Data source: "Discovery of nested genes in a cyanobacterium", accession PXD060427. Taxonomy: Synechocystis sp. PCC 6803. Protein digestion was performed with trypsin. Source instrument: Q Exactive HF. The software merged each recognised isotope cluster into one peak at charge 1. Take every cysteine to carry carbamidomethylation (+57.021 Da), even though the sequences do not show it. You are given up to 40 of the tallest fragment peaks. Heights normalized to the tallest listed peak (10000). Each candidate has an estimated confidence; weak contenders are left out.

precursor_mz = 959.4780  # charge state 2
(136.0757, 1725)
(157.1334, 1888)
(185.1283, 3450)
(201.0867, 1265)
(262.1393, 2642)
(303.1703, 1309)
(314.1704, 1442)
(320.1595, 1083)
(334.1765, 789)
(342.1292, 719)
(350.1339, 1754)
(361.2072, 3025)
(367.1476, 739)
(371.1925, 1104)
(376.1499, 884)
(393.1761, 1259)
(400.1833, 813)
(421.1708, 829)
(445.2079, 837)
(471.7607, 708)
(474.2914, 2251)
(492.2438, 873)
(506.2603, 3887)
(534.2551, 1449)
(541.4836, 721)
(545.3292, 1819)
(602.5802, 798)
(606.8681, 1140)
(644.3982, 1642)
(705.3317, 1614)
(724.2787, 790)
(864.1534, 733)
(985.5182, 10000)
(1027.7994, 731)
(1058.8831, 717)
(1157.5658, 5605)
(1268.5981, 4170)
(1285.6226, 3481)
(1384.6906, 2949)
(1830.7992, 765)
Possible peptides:
- LAEGYVQGDPEDVAIVDK (firm, 99%)
Theoretical neutral mass: 1916.9367 Da; Matched intensity: 79%; Bond coverage: 12 of 17; Species: Synechocystis sp.; Residues whose order the peaks leave open: L1-A2, G8-D9, P10-D12, D17-K18
Ions assigned: y9 = 985.52, y11 = 1157.57, y12-17 = 1268.60, a5 = 506.26, y12 = 1285.62, b2 = 185.13, y3 = 361.21, y13 = 1384.69, y2 = 262.14, y4 = 474.29, a2 = 157.13, y5 = 545.33, internal EGY = 350.13, imm(Y) = 136.08, y6 = 644.40, b5 = 534.26, b3 = 314.17, internal AE = 201.09, b4 = 371.19, internal GYV = 320.16, internal AEGY = 421.17, internal VQGD = 400.18, internal DPE = 342.13